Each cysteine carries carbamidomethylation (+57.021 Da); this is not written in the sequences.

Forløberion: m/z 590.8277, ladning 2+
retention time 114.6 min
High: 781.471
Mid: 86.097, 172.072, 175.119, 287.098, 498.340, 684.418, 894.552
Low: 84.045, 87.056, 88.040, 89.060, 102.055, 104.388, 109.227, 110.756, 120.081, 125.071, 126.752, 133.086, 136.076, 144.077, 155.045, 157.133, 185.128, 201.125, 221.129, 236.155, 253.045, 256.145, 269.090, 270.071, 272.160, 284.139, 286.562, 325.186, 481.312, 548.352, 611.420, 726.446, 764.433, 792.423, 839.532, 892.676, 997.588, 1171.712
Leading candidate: NGDLPWPLLR
Estimated confidence: 0.99
Competing matches: none close
Mass error: +0.7 ppm
Intensity explained: 75%
Backbone bonds with an ion: 6 of 9
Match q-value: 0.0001
Source protein: Dihydrofolate reductase (Dhfr, Q920D2)
Observed mass: 1179.641 Da
Residues whose order the peaks leave open: N1-G2, P7-L9
Marked peaks: L/I immonium 86.097, a1 87.056, D immonium 88.040, a2 144.077, b2-NH3 155.045, b2 172.072, y1 175.119, internal-PW-CO 256.145, b3-H2O 269.090, b3-NH3 270.071, internal-PW 284.139, b3 287.098, y4-NH3 481.312, y4 498.340, y5 684.418, y6 781.471, y7 894.552

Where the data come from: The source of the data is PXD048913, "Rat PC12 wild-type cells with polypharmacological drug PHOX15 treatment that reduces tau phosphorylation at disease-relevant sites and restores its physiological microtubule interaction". Organism of origin: Rattus norvegicus. Digestion protease: trypsin. Instrument: Q Exactive.